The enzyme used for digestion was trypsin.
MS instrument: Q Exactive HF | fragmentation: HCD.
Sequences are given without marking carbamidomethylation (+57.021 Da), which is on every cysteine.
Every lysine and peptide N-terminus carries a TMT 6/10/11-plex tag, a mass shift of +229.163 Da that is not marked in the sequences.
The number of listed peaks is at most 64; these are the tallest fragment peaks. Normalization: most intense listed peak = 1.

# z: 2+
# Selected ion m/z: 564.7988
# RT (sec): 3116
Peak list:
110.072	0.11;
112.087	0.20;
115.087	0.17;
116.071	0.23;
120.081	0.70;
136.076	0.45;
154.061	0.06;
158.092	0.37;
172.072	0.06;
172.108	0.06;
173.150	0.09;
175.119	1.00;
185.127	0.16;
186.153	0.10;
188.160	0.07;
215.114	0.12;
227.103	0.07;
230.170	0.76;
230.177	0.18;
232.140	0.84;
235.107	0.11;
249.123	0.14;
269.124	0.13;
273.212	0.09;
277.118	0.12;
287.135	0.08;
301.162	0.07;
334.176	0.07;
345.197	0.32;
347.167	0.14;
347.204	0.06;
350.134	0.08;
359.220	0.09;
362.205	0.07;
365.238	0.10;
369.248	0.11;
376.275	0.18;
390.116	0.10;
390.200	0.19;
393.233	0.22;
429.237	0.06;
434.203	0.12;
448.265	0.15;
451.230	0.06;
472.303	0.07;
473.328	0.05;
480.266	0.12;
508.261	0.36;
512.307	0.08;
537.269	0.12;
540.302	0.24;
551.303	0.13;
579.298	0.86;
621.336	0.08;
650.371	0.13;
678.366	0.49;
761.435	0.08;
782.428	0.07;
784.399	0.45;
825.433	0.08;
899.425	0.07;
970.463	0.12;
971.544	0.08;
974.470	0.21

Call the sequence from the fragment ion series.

The uncharged mass of the precursor at m/z 564.7988 (2+) is 1127.583 Da.

y series, C-terminal end first, starting from the mass of water plus a proton (19.018):
y1 175.119: +156.101 = R
y3 451.230: +276.111 = a gap, perhaps E + F
y5 621.336: +170.106 = a gap, perhaps A + V, or G + L/I
y6 784.399: +163.063 = Y
Last y -> MH+ (whole peptide): 344.19 = D with the terminal +229.16

Start at 1.007 (a proton) and follow the b series from the N-terminus:
b1 345.197: +344.190 = D with the terminal +229.16
b2 508.261: +163.064 = Y
b3 579.298: +71.037 = A
b4 678.366: +99.068 = V
b5 825.433: +147.067 = F
MH+ - H2O - last b ion: 285.15 = a gap, perhaps E + R, or V + W

Across the two ladders, b 825.433 to the complement of y 175.119: 129.05 = E

Matched to DYAVFER, 1127.581 Da calc.

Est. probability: 0.98
Labelled peaks: 175.119 -> y1, 579.298 -> b3, 230.170 -> intact tag, 120.081 -> imm F, 678.366 -> b4, 136.076 -> imm Y, 784.399 -> y6, 158.092 -> y1-NH3, 508.261 -> b2, 345.197 -> b1, 112.087 -> imm R-NH3, 249.123 -> int FE-CO, 650.371 -> a4, 551.303 -> a3, 434.203 -> y3-NH3, 480.266 -> a2, 277.118 -> int FE, 235.107 -> int YA, 287.135 -> y2-NH3, 825.433 -> b5, 621.336 -> y5, 334.176 -> int YAV, 451.230 -> y3